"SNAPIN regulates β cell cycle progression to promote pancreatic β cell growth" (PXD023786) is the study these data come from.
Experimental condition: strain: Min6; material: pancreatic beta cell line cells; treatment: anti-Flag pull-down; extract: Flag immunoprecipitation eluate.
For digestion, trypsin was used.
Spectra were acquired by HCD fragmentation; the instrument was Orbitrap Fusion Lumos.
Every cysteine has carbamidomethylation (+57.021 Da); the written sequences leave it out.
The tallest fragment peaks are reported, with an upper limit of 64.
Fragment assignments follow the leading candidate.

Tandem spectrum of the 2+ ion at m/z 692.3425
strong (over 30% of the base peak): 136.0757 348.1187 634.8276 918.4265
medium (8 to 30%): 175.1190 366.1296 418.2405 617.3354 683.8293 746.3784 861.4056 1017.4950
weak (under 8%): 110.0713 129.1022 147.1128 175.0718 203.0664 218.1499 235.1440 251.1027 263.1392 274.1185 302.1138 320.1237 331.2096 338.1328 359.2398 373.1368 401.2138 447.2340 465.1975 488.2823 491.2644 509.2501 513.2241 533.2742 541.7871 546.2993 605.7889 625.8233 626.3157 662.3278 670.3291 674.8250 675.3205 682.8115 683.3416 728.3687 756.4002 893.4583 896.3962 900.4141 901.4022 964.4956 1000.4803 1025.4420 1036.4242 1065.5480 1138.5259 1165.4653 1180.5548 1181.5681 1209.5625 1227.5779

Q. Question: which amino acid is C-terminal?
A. R, that is, arginine.

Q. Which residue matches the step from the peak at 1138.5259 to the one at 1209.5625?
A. A difference of 71.0366 is observed; it matches alanine (A), residue mass 71.0371.

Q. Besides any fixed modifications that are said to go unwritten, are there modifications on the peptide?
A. No reportable modification.

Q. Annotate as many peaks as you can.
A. y10++ at 634.8276 | prec-NH3++ at 683.8293 | y1 at 175.1190 | b10 at 1209.5625 | y3 at 359.2398 | b8 at 1025.4420 | a10 at 1181.5681 | prec-H2O++ at 683.3416 | y8-NH3 at 964.4956 | y10-NH3++ at 626.3157 | y7-NH3 at 893.4583 | y9-NH3++ at 533.2742 | b2 at 302.1138 | a2 at 274.1185 | y4 at 488.2823 | y9-NH3 at 1065.5480 | b8++ at 513.2241 | y6-NH3 at 756.4002 | Imm-H at 110.0713 | y7-NH3++ at 447.2340 | y9++ at 541.7871 | y8++ at 491.2644 | b7 at 896.3962 | y10-H2O++ at 625.8233 | b9 at 1138.5259

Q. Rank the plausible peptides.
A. {"DWTAHREEIAR": 0.99}